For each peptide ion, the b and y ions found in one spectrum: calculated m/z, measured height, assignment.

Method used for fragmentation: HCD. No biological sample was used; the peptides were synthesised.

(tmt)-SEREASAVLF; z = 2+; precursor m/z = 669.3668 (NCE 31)
166.086, 90 = y(1) / 279.170, 160 = y(2)
317.202, 10 = b(1) / 401.716, 20 = b(5)^2+
445.232, 60 = b(6)^2+ / 446.245, 30 = b(2)
480.751, 360 = b(7)^2+ / 530.285, 919 = b(8)^2+
586.827, 999 = b(9)^2+ / 602.346, 10 = b(3)
731.389, 10 = b(4) / 889.458, 10 = b(6)
892.489, 20 = y(8) / 960.495, 130 = b(7)
1021.531, 10 = y(9) / 1059.563, 260 = b(8)
1172.647, 40 = b(9)

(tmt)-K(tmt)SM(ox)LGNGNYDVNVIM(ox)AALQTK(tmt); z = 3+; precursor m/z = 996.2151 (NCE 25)
376.276, 250 = y(1) / 477.323, 375 = y(2)
605.382, 375 = y(3) / 718.466, 375 = y(4)
777.903, 500 = b(10)^2+ / 789.503, 375 = y(5)
827.437, 250 = b(11)^2+ / 860.540, 250 = y(6)
884.459, 375 = b(12)^2+ / 933.993, 624 = b(13)^2+
990.535, 999 = b(14)^2+ / 1007.576, 375 = y(7)
1064.053, 250 = b(15)^2+ / 1099.571, 125 = b(16)^2+
1120.660, 250 = y(8) / 1135.090, 125 = b(17)^2+

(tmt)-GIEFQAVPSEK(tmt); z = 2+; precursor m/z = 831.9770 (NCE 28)
287.192, 40 = b(1) / 376.276, 160 = y(1)
400.276, 80 = b(2) / 529.318, 170 = b(3)
676.387, 110 = b(4) / 689.403, 999 = y(4)
788.472, 140 = y(5) / 804.445, 180 = b(5)
859.509, 140 = y(6) / 875.482, 270 = b(6)
974.551, 669 = b(7) / 987.567, 50 = y(7)
1134.636, 90 = y(8) / 1263.678, 50 = y(9)
1287.678, 40 = b(10)

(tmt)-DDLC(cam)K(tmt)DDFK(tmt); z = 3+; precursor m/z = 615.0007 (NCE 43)
345.197, 380 = b(1) / 376.276, 500 = y(1)
460.224, 999 = b(2) / 523.344, 679 = y(2)
545.802, 30 = b(5)^2+ / 555.832, 30 = y(5)^2+
573.308, 180 = b(3) / 603.315, 290 = b(6)^2+
635.847, 50 = y(6)^2+ / 638.371, 250 = y(3)
660.829, 320 = b(7)^2+ / 692.389, 110 = y(7)^2+
733.339, 130 = b(4) / 734.363, 30 = b(8)^2+
749.902, 70 = y(8)^2+ / 753.398, 150 = y(4)